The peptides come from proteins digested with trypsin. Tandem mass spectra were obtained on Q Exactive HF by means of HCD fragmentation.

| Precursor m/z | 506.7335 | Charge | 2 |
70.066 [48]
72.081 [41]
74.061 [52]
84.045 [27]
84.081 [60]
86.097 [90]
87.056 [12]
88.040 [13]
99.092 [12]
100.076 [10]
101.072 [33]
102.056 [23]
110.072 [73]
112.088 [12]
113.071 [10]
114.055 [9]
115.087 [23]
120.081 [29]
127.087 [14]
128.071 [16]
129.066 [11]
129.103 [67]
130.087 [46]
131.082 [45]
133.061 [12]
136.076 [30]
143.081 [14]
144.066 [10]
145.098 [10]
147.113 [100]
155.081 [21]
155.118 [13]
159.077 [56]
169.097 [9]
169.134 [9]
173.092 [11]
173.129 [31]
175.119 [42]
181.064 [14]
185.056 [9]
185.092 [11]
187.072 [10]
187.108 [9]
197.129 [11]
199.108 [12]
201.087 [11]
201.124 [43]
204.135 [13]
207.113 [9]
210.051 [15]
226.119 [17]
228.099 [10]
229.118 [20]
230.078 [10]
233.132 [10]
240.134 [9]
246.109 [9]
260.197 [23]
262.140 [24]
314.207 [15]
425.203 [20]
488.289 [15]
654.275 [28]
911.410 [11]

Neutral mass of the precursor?
Neutral mass = 2 × (m/z − 1.00728) = 1011.452 Da.

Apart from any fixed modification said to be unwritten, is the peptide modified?
Negative.

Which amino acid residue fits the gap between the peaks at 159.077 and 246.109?
Taking the difference yields 87.032, in agreement with serine (S), residue mass 87.032.

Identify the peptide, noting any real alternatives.
TGSINDYDK
Probability: 99%

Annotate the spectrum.
147.11	y1
262.14	y2
425.20	y3
654.28	y5
911.41	y8
159.08	b2
246.11	b3
129.10	y1-H2O
130.09	y1-NH3
228.10	b3-H2O
74.06	a1
131.08	a2
84.08	imm K-NH3
86.10	imm L/I
87.06	imm N
88.04	imm D
136.08	imm Y

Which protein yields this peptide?
Conserved domain protein (C18E9.5, Q18091, Caenorhabditis elegans), residues 93 to 101.

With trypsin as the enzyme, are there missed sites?
None present.

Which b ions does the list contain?
b2 and b3.